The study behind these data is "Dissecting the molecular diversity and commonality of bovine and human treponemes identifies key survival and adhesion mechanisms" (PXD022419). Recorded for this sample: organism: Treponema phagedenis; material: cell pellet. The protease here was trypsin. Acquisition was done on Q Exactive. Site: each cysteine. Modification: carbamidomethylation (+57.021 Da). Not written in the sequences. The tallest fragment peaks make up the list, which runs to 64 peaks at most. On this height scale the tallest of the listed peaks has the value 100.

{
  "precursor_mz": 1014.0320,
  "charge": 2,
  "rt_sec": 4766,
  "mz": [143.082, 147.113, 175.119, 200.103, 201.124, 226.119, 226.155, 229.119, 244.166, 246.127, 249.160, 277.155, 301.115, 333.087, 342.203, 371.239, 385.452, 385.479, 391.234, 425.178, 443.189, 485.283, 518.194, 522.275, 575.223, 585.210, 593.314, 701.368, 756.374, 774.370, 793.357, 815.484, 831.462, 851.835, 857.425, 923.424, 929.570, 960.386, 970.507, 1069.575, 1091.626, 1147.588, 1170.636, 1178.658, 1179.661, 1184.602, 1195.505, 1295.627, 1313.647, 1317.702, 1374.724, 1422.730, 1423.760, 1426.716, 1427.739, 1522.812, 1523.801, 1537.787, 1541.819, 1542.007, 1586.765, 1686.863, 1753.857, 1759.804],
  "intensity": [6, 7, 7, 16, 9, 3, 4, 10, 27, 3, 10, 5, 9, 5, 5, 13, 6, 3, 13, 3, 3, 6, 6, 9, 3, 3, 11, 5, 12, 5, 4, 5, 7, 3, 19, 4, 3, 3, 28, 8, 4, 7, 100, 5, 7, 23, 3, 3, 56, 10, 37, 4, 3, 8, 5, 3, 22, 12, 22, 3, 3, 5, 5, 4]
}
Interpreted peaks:
y1 175.119
a2 201.124
b2 229.119
b3 342.203
y3 371.239
y7 815.484
y9 1091.626
y10 1178.658
y10 isotope 1179.661
y13 1522.812
b15 1753.857
Peptide call: DLLYTNESYLMLTVPVR
Reliability: probable
Modifications: none
Formula: C92H147N21O28S
Calculated monoisotopic mass: 2026.0445 Da
Precursor error: +2.4 ppm
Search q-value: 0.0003
Probably mixed in: AAGAGDCIEDVLTYAMFPK (2+), giving b2 143.082, y1 147.113, b3 200.103, y2 244.166, y3 391.234, b6 443.189, y4 522.275, y5 593.314, y6 756.374, y7 857.425, y8 970.507, y9 1069.575, y10 1184.602, y11 1313.647, y13 1586.765